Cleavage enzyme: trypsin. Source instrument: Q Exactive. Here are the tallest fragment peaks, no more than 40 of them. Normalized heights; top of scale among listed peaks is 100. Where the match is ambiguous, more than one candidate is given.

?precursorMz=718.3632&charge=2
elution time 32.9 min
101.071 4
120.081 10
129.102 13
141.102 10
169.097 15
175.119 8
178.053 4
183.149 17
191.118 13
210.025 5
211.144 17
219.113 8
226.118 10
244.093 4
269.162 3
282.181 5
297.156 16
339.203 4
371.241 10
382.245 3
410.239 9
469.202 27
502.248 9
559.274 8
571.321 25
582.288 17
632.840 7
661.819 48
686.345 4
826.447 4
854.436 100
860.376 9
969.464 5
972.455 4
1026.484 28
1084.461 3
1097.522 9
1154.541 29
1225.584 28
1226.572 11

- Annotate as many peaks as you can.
  175.119 (y_1 +R), 371.241 (y_3 +PV), 571.321 (y_5 +AE), 686.345 (y_6 +D), 854.436 (y_8 +PA), 969.464 (y_9 +D), 1026.484 (y_10 +G), 1097.522 (y_11 +A), 1154.541 (y_12 +G), 1225.584 (y_13 +A), 661.819 (y_14(2+) +P), 211.144 (b_2 +LP), 282.181 (b_3 +A), 339.203 (b_4 +G), 410.239 (b_5 +A), 582.288 (b_7 +GD), 183.149 (a_2), 382.245 (a_5), 141.102 (internal-PA-28), 169.097 (internal-PA), 226.118 (internal-PAG), 244.093 (internal-AGD), 297.156 (internal-PAGA), 469.202 (internal-PAGAGD)

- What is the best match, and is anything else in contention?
  LPAGAGDPADAEPVR
Reliability: high, 99%

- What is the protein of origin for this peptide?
  Ribosomal RNA small subunit methyltransferase B (RAM_14055, A0A9R0NV98), residues 247 to 261.